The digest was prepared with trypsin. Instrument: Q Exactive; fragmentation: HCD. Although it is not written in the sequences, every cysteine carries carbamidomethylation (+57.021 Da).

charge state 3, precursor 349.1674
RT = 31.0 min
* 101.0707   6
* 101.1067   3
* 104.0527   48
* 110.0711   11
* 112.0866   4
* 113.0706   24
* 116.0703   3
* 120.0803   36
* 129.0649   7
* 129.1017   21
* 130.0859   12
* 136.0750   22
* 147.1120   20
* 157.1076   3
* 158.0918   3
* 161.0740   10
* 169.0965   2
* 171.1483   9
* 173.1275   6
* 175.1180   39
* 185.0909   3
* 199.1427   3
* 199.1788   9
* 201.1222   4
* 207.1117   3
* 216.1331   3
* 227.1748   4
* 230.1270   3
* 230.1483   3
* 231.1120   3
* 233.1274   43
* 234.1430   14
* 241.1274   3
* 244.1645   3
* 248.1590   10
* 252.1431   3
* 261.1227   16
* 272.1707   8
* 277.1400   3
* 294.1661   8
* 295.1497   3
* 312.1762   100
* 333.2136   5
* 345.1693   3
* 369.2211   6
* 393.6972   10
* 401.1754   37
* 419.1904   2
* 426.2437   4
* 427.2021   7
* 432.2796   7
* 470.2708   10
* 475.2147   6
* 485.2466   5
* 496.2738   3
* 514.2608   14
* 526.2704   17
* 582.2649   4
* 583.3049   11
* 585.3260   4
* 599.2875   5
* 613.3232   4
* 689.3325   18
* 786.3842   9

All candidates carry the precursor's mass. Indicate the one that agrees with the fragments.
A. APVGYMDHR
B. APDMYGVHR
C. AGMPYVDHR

C

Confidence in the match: 99%
Peak assignments:
  101.0707 a2+
  104.0527 Imm-M
  110.0711 Imm-H
  112.0866 Imm-R-NH3
  129.0649 b2+
  136.0750 Imm-Y
  157.1076 y1-H2O+
  158.0918 y1-NH3+
  175.1180 y1+
  233.1274 int. PY-CO
  261.1227 int. PY
  294.1661 y2-H2O+
  295.1497 y2-NH3+
  312.1762 y2+
  345.1693 y5++
  393.6972 y6++
  427.2021 y3+
  475.2147 int. PYVD
  526.2704 y4+
  689.3325 y5+
  786.3842 y6+